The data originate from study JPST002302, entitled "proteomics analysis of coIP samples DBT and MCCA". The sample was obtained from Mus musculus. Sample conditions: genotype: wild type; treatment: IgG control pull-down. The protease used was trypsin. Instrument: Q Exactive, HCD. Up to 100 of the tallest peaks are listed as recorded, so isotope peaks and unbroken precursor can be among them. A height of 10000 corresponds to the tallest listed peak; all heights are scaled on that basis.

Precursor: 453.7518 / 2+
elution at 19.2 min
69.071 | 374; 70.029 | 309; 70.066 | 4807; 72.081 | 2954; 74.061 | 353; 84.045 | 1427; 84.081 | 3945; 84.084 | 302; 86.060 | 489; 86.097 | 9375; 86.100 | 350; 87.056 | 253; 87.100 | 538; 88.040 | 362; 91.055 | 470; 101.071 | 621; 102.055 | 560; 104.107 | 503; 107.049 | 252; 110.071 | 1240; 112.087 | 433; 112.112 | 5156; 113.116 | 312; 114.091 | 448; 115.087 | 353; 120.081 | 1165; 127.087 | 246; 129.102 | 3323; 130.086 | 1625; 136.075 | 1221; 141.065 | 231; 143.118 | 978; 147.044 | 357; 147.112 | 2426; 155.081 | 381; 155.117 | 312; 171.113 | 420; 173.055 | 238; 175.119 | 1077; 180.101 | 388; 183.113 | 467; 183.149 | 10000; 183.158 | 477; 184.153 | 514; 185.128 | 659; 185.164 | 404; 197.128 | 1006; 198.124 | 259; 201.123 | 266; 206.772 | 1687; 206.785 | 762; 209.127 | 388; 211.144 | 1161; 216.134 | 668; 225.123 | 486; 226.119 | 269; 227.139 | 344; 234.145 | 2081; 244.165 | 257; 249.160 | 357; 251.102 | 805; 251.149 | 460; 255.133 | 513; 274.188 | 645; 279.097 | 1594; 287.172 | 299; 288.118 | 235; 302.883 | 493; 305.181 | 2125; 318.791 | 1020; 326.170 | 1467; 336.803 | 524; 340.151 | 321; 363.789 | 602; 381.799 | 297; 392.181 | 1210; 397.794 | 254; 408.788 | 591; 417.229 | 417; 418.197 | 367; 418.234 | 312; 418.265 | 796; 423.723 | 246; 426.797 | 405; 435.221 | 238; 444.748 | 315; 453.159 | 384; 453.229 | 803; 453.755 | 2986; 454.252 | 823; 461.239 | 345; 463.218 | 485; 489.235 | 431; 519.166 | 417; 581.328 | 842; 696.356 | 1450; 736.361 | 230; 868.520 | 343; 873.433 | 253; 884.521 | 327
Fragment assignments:
- 147.11: y1 +K
- 234.15: y2 +S
- 305.18: y3 +A
- 418.27: y4 +I
- 581.33: y5 +Y
- 696.36: y6 +D
- 211.14: b2 +(+26)-AL
- 326.17: b3 +D
- 489.24: b4 +Y
- 129.10: y1-H2O
- 130.09: y1-NH3
- 216.13: y2-H2O
- 287.17: y3-H2O
- 201.12: y4-NH3(2+)
- 70.07: a1
- 183.15: a2
- 461.24: a4
- 444.75: precursor-H2O(2+)
- 185.13: internal IA
- 251.10: internal DY-CO
- 279.10: internal DY
- 392.18: internal LDY
- 435.22: internal YIAS
- 463.22: internal DYIA
- 84.08: imm K-NH3
- 86.10: imm L/I
- 88.04: imm D
- 136.08: imm Y
- 87.10: imm L/I iso1
- 184.15: a2 iso1
Putative IDs: {"(+26)-ALDYIASK": "strong"}
Modifications: an acetaldehyde adduct on the N-terminus | Theoretical neutral mass: 905.4858 Da | Error: +3.5 ppm | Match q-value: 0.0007 | Protein match: Alpha-actinin-2 (Actn2, Q9JI91) | Protein positions: 103-110 | Order taken from the database: A1-L2